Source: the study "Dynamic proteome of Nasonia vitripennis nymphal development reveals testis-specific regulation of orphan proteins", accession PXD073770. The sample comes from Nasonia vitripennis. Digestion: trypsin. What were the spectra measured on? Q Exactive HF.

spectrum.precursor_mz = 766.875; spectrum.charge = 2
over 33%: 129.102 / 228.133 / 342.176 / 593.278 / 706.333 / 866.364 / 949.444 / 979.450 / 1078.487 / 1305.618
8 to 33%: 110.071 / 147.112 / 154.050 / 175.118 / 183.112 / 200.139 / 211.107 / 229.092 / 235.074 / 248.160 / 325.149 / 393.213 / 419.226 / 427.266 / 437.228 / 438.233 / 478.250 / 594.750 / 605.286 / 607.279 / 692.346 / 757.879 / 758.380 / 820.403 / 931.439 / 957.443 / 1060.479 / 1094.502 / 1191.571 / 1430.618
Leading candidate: INNLEEQVDTETK
Conf.: 0.99
Competing matches: none in contention
PTMs: none
Molecular formula: C63H105N17O27
Matched intensity: 63%
Bonds covered: 10 of 12
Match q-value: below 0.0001
Observed mass: 1531.735 Da
Peak assignments: 129.102 is y1-H2O+, 147.112 is y1+, 200.139 is a2+, 211.107 is b2-NH3+, 228.133 is b2+, 229.092 is NN internal, 248.160 is y2+, 325.149 is b3-NH3+, 342.176 is b3+, 438.233 is b4-NH3+, 478.250 is y4+, 593.278 is y5+, 692.346 is y6+, 820.403 is y7+, 931.439 is y8-H2O+, 949.444 is y8+, 1060.479 is y9-H2O+, 1078.487 is y9+, 1191.571 is y10+, 1305.618 is y11+